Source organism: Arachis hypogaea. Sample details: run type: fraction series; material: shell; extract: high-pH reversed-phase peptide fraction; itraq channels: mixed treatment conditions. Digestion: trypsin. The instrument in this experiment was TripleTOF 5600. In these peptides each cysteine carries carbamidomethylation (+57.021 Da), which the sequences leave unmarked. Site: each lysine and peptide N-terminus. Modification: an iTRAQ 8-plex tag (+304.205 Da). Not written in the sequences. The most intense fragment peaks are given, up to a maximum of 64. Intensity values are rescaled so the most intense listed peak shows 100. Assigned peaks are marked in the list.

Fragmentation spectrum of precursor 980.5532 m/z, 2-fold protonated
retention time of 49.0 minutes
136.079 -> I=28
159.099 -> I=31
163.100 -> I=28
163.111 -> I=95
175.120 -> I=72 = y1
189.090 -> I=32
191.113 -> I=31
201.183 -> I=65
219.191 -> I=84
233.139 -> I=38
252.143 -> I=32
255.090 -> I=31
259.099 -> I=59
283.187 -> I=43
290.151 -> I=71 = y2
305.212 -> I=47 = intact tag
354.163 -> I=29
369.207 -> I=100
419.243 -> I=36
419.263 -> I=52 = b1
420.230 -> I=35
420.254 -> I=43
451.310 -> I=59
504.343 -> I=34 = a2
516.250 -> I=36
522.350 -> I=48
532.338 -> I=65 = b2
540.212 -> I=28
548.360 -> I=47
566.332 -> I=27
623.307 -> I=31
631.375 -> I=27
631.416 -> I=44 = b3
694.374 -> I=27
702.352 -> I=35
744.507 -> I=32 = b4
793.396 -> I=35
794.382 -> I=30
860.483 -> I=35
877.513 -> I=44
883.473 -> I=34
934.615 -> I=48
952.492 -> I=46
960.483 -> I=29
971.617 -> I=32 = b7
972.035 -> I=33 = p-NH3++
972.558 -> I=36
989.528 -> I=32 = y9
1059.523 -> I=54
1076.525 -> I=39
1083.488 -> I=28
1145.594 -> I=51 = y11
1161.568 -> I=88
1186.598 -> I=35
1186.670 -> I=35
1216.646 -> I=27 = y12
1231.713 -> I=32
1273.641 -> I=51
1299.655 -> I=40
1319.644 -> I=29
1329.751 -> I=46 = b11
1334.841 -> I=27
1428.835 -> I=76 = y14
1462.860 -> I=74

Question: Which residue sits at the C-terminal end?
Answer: Arginine (R)

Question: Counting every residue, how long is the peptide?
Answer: Its length is 16 residues.

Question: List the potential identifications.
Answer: NIVLAGVGSLTLIDDR 0.99

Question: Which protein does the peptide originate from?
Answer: Ubiquitin-like 1-activating enzyme E1A (Ahy_A06g027398, A0A445CNJ3), residues 51 to 66; it is shared, with other genes numbering 1.